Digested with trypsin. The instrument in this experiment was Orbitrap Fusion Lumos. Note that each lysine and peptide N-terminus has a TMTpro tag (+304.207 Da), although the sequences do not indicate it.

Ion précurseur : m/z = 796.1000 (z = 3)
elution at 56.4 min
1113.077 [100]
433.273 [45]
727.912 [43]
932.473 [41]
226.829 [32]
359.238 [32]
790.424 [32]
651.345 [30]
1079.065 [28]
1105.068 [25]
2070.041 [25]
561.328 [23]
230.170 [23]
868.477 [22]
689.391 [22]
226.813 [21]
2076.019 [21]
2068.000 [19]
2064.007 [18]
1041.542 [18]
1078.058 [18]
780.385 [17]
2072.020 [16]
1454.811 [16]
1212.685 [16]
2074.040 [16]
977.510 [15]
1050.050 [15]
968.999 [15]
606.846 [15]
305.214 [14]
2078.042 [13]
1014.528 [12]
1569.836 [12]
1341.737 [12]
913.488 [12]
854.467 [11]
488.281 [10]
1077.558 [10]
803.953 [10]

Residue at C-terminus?
Arginine (R).

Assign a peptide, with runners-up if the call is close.
QQQQDLEKEYEAIR (confidence 0.99)

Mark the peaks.
| m/z | ion |
|---|---|
| 433.273 | b1 |
| 727.912 | y9 2+ |
| 932.473 | b5 |
| 359.238 | y3 |
| 790.424 | parent-NH3 3+ |
| 651.345 | y5 |
| 561.328 | b2 |
| 868.477 | b9 2+ |
| 689.391 | b3 |
| 1041.542 | b12-NH3 2+ |
| 780.385 | y6 |
| 1454.811 | y9 |
| 1212.685 | y7 |
| 977.510 | y13 2+ |
| 1050.050 | b12 2+ |
| 968.999 | y13-NH3 2+ |
| 606.846 | y7 2+ |
| 305.214 | cleaved tag |
| 1014.528 | b11 2+ |
| 1569.836 | y10 |
| 1341.737 | y8 |
| 913.488 | y12 2+ |
| 488.281 | y4 |
| 803.953 | b8 2+ |